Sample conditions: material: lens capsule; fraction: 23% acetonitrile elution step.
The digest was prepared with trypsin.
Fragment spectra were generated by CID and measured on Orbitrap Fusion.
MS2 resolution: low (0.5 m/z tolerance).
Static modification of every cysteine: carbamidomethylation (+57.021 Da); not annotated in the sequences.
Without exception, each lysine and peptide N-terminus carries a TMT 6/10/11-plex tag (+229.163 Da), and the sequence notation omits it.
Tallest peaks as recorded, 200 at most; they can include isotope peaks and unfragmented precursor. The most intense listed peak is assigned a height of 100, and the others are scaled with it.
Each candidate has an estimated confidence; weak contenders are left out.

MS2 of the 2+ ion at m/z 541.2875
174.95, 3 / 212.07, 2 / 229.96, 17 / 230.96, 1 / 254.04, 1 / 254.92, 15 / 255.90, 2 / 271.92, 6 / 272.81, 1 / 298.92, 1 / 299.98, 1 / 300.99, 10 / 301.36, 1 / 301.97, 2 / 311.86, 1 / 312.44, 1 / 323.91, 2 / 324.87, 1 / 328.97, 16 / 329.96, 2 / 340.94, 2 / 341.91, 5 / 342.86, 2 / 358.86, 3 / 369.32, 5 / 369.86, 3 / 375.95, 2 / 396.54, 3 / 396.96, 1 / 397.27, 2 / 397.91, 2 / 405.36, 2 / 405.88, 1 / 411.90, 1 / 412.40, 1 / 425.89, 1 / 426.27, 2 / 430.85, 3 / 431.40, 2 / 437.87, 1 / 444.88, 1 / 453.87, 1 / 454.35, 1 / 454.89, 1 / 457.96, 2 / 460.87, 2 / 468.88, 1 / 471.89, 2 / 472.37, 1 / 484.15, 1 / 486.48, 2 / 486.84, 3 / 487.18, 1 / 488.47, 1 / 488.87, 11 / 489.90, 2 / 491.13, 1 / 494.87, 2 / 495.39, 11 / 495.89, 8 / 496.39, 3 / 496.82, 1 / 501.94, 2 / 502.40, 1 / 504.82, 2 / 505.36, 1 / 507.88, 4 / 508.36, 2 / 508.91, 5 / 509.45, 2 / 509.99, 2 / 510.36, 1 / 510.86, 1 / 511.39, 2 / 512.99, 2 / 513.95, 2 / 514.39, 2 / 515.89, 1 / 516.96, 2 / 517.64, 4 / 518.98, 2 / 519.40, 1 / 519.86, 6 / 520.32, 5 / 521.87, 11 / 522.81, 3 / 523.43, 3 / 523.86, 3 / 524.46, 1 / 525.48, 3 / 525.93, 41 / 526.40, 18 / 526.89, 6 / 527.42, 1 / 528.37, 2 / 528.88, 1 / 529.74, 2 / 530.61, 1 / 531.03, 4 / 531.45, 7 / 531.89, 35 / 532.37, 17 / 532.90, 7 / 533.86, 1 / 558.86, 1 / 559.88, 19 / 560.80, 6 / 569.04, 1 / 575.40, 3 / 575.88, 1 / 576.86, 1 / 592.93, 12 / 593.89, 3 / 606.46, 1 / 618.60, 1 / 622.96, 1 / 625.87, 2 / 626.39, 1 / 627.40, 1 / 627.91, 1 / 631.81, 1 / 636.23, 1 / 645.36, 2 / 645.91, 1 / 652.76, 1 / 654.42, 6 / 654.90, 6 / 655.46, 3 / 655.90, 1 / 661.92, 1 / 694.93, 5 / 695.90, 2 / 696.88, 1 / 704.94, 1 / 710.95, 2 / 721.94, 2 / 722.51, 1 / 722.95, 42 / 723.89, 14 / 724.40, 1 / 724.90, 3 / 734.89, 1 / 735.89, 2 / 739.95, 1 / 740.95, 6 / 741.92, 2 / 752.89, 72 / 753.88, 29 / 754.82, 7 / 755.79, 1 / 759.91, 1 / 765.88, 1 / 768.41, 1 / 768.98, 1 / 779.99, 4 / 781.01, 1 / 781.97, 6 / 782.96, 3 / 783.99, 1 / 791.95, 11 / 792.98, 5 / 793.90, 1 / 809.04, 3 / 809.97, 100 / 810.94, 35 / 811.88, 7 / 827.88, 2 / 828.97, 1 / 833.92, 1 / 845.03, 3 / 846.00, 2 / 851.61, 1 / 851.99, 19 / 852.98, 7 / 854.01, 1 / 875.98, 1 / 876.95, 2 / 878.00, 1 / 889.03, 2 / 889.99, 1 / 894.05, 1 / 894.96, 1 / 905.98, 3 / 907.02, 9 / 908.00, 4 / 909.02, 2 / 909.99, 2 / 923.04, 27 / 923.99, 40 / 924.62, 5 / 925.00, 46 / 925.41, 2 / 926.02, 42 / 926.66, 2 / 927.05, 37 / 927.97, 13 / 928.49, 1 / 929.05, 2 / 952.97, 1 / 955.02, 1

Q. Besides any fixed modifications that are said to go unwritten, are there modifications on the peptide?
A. No, there is none to report.

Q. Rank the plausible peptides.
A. {"VCAYSPR": 0.95}

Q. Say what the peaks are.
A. 271.92 y(2) +PR | 358.86 y(3) +S | 521.87 y(4) +Y | 592.93 y(5) +A | 752.89 y(6) +C | 328.97 b(1) +V | 488.87 b(2) +C | 559.88 b(3) +A | 722.95 b(4) +Y | 809.97 b(5) +S | 907.02 b(6) +P | 254.92 y(2)-NH3 | 791.95 b(5)-H2O | 300.99 a(1) | 489.90 b(2) iso1 | 522.81 y(4) iso1 | 560.80 b(3) iso1 | 593.89 y(5) iso1 | 723.89 b(4) iso1 | 753.88 y(6) iso1 | 792.98 b(5)-H2O iso1 | 810.94 b(5) iso1 | 908.00 b(6) iso1

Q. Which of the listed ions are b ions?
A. b1, b2, b3, b4, b5 and b6.

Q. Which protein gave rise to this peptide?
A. C-type lectin domain family 18 member A (CLEC18A, A5D8T8), residues 179 to 185; the same sequence is also encoded elsewhere (other genes: 1).

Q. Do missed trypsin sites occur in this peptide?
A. No.